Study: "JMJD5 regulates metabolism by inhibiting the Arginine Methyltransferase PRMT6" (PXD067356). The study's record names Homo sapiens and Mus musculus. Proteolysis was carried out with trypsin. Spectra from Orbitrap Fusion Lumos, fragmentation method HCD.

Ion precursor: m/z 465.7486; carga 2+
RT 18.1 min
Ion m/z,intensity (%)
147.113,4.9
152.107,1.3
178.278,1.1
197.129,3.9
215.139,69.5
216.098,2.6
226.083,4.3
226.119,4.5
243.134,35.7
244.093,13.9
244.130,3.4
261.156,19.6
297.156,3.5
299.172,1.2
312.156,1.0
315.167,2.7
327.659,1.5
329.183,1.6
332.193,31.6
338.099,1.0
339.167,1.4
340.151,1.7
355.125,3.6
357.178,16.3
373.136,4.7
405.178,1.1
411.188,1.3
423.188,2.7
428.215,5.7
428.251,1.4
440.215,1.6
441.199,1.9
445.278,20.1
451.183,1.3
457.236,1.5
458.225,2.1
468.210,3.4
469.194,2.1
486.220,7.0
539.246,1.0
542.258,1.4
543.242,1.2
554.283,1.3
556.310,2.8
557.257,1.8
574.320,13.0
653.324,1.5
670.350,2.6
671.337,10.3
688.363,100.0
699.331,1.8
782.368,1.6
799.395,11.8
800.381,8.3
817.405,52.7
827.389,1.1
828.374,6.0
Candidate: LENEIANK
Assignment confidence: 0.75
Other contenders: LENELANK, 0.25
These differ only by I and L, which have the same mass.
Neutral mass: 929.483 Da
Fragment assignments for the first candidate:
ion	m/z
y6+	688.36
a2+	215.14
y7+	817.41
b2+	243.13
y3+	332.19
y4+	445.28
y2+	261.16
b3+	357.18
int(EN)	244.09
y5+	574.32
y7-H2O+	799.40
y6-NH3+	671.34
y7-NH3+	800.38
b4+	486.22
int(NEIA)	428.22
y1+	147.11
int(ENE)	373.14
int(EN-H2O)	226.08
int(ENE-H2O)	355.13
b4-H2O+	468.21
y2-NH3+	244.13
y5-H2O+	556.31
y3-NH3+	315.17
int(EN-CO)	216.10
b4-NH3+	469.19
a4+	458.23
b3-NH3+	340.15
a3+	329.18
p-NH3++	457.24
b3-H2O+	339.17
y4-NH3+	428.25
int(IAN)	299.17